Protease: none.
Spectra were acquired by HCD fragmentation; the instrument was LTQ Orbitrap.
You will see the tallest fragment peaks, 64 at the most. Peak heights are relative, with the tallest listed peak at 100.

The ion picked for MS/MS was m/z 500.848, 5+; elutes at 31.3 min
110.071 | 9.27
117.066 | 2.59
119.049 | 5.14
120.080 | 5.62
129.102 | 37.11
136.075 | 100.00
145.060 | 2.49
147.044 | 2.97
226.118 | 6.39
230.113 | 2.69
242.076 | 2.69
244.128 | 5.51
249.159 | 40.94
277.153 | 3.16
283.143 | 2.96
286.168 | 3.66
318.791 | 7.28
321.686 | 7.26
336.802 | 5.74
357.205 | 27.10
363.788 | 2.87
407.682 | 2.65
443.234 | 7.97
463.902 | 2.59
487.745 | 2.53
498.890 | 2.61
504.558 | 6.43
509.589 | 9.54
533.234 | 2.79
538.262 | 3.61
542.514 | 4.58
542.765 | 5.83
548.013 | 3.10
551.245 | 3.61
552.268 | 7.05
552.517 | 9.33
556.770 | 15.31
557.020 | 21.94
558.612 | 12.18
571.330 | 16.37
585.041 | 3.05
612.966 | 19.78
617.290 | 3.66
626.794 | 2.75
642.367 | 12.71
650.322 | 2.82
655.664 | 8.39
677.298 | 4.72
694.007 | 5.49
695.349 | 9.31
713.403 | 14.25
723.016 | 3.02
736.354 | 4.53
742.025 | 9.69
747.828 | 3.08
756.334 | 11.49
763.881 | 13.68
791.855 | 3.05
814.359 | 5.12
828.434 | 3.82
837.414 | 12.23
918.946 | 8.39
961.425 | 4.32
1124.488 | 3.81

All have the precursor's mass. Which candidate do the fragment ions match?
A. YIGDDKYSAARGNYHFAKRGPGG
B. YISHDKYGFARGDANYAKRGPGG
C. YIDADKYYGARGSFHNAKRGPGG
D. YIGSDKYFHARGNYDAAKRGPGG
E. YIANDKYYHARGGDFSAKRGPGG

The answer is D, YIGSDKYFHARGNYDAAKRGPGG. How many b and y ions match? 9 for A, 10 for B, 8 for C, 22 for D and 8 for E.

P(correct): 0.99
Identified fragments:
y3 +PGG 230.113
y5 +RG 443.234
y6 +K 571.330
y6^2+ 286.168
y7 +A 642.367
y7^2+ 321.686
y8 +A 713.403
y8^2+ 357.205
y9 +D 828.434
y14^2+ 695.349
y14^3+ 463.902
y15^2+ +H 763.881
y15^3+ 509.589
y16^2+ +F 837.414
y16^3+ 558.612
y17^2+ +Y 918.946
y17^3+ 612.966
y18^3+ +K 655.664
y19^3+ +D 694.007
y20^3+ +S 723.016
y21^3+ +G 742.025
b2 +YI 277.153
a2 249.159
internal GS-CO 117.066
internal GS 145.060
internal DK 244.128
immonium H 110.071
immonium F 120.080
immonium Y 136.075